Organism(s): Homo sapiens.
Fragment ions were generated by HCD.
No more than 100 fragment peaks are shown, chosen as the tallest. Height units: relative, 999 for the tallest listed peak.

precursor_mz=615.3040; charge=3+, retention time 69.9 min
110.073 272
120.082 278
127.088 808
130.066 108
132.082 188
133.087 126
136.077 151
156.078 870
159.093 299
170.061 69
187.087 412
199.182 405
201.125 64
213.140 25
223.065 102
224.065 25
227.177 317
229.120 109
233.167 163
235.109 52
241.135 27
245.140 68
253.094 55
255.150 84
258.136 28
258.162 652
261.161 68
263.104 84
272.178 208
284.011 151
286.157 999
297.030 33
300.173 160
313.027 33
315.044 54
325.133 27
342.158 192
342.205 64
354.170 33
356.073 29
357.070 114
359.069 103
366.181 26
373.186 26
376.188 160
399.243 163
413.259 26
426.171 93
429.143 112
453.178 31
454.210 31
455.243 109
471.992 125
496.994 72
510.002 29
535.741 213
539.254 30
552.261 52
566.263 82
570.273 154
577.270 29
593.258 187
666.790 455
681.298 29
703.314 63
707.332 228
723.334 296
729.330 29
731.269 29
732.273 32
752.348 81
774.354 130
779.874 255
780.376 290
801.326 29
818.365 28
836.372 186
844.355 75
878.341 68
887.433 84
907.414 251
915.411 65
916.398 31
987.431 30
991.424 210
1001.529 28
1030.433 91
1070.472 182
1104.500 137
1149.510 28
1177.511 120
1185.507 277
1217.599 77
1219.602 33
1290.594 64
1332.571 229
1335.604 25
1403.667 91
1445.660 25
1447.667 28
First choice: VWLLFDYAEHDLWH
Match confidence: 0.99
Modified residues: none
Precursor error: +9.3 ppm
Matched intensity: 66%
Stretches of unproven order: V1-W2
Assignments: imm. H = 110.07 | imm. F = 120.08 | imm. Y = 136.08 | y1 = 156.08 | imm. W = 159.09 | internal LL-CO = 199.18 | internal DL-CO = 201.13 | internal LL = 227.18 | internal DL = 229.12 | internal LF-CO = 233.17 | internal YA = 235.11 | internal HD = 253.09 | a2 = 258.16 | internal LF = 261.16 | internal FD = 263.10 | internal WL-CO = 272.18 | b2 = 286.16 | internal WL = 300.17 | y2 = 342.16 | y5^2 = 354.17 | internal HDL = 366.18 | internal LFD = 376.19 | b3 = 399.24 | internal WLL = 413.26 | internal FDY = 426.17 | internal AEHD = 453.18 | y7^2 = 454.21 | y3 = 455.24 | y8^2 = 535.74 | internal LFDY = 539.25 | y4-H2O = 552.26 | y4 = 570.27 | y9^2 = 593.26 | y10^2 = 666.79 | y5 = 707.33 | y11^2 = 723.33 | y12^2 = 779.87 | y12^2 iso1 = 780.38 | y6-H2O = 818.37 | y6 = 836.37 | y7 = 907.41 | y8 = 1070.47 | y9 = 1185.51 | y10 = 1332.57 | y11 = 1445.66